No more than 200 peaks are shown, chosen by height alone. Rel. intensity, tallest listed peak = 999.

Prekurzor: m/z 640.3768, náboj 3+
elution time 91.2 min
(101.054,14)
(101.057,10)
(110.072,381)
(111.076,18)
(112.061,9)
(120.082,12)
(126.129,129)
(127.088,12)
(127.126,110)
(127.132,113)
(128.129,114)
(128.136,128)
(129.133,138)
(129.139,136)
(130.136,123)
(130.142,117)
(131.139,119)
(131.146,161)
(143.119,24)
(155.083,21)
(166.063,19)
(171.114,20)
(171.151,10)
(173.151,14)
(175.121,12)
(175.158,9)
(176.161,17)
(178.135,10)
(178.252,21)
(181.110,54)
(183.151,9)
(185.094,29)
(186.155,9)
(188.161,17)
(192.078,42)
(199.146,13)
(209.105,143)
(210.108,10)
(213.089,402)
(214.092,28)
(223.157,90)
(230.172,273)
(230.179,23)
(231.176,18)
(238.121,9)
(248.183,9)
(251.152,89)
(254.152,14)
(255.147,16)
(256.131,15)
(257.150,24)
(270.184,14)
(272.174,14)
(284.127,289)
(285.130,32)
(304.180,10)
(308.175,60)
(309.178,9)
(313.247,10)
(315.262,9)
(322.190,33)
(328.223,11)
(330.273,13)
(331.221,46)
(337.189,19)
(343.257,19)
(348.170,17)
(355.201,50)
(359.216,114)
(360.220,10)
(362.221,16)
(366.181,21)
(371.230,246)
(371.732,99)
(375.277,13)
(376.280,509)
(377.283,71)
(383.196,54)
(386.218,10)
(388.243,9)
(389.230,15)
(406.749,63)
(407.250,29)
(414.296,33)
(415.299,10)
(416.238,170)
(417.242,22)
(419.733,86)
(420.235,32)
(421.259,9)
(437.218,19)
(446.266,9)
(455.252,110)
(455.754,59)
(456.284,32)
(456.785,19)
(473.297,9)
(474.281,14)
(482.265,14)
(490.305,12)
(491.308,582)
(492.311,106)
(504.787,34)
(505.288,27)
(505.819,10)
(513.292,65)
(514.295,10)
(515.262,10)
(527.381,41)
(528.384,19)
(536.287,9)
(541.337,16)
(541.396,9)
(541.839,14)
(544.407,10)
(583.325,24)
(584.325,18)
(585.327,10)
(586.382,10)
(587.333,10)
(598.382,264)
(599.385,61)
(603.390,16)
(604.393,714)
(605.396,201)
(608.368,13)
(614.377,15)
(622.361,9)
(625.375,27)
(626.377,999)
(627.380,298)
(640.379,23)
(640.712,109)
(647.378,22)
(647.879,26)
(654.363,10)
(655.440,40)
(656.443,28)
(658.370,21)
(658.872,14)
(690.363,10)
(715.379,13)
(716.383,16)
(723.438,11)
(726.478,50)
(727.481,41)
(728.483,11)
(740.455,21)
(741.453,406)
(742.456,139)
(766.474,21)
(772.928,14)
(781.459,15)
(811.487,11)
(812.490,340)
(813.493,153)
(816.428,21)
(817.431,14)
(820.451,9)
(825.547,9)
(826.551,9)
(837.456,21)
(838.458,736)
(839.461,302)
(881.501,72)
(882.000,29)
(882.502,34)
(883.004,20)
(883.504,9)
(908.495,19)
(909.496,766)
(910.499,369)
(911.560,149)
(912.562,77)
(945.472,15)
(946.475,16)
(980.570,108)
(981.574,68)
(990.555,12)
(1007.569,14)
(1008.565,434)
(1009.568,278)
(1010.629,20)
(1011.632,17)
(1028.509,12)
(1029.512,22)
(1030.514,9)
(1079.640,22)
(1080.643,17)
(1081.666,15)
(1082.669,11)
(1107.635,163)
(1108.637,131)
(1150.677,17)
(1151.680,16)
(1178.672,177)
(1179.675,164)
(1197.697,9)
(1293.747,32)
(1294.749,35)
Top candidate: [TMT6plex]-EGPLPDAVVAHLDK[TMT6plex]
Confidence: high, 99%
Modifications: a TMT 6/10/11-plex tag on the N-terminus and a TMT 6/10/11-plex tag on K14
Formula: C81[13C]8H145N19[15N]2O25
Calculated mass: 1918.0930 Da
Mass error: +8.1 ppm
Protein: S-adenosylmethionine decarboxylase proenzyme (speD, B8G177)
Location: 110-123
Protein's organism: Desulfitobacterium hafniense
Stretches of unproven order: none
Fragment annotation: immonium H 110.072, immonium H iso1 111.076, tag reporter 126.129, int(GP-CO) 127.088, tag reporter 127.126, tag reporter 127.132, tag reporter 128.129, tag reporter 128.136, tag reporter 129.133, tag reporter 129.139, tag reporter 130.136, tag reporter 130.142, tag reporter 131.139, tag reporter 131.146, int(AV-CO) 143.119, int(GP) 155.083, int(AV) 171.114, int(VV-CO) 171.151, int(AH-CO) 181.110, int(PD-CO) 185.094, int(VV) 199.146, int(AH) 209.105, int(AH) iso1 210.108, int(PD) 213.089, int(PD) iso1 214.092, int(HL-CO) 223.157, whole tag 230.172, whole tag iso1 231.176, int(HL) 251.152, int(AVV) 270.184, int(PDA) 284.127, int(PDA) iso1 285.130, int(VAH) 308.175, int(VAH) iso1 309.178, int(AHL) 322.190, a1 331.221, b1 359.216, b1 iso1 360.220, y4-H2O^2 362.221, int(HLD) 366.181, y4^2 371.230, y4^2 iso1 371.732, y1 376.280, y1 iso1 377.283, int(PDAV) 383.196, a2 388.243, y5^2 406.749, y5^2 iso1 407.250, b2 416.238, b2 iso1 417.242, int(VAHL) 421.259, int(AHLD) 437.218, y6^2 456.284, y6^2 iso1 456.785, y2-H2O 473.297, y2-NH3 474.281, int(PDAVV) 482.265, y2 491.308, y2 iso1 492.311, y7^2 505.819, b3 513.292, b3 iso1 514.295, y8^2 541.337, y8^2 iso1 541.839, y3-H2O 586.382, a4 598.382, a4 iso1 599.385, y3 604.393, y3 iso1 605.396, b4-H2O 608.368, b4 626.377, b4 iso1 627.380, parent^3 640.379, y10^2 647.378, y10^2 iso1 647.879, b11^2 658.370, b11^2 iso1 658.872, b5 723.438, y4 741.453, y4 iso1 742.456, y5 812.490, y5 iso1 813.493, b6-H2O 820.451, b6 838.458, b6 iso1 839.461, a7 881.501, a7 iso1 882.502, a7 iso2 883.504, b7 909.496, b7 iso1 910.499, y6 911.560, y6 iso1 912.562, a8 980.570, a8 iso1 981.574, b8-H2O 990.555, b8 1008.565, b8 iso1 1009.568, y7 1010.629, y7 iso1 1011.632, a9 1079.640, a9 iso1 1080.643, y8 1081.666, y8 iso1 1082.669, b9 1107.635, b9 iso1 1108.637, a10 1150.677, a10 iso1 1151.680, b10 1178.672, b10 iso1 1179.675, y10 1293.747, y10 iso1 1294.749
Apparently also in the isolation window: [TMT6plex]-IALQAVM[Oxidation]ETSLENPR, charge 3, m/z 639.69; its peaks: y1 175.121, y2 272.174, y3 386.218, b2 414.296, y4 515.262, b3 527.381, b4 655.440, y6 715.379, b5 726.478, y7 816.428, b6 825.547, y8 945.472

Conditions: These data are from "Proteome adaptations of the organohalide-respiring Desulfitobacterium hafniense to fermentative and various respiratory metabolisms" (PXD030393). Taxon: Desulfitobacterium hafniense DCB-2. Conditions of this sample: strain: DCB-2; material: cells; extract: OFF-Gel peptide fraction; fraction: 02. The peptides result from digestion with trypsin. Note that the data were acquired on Orbitrap Fusion Lumos with HCD fragmentation.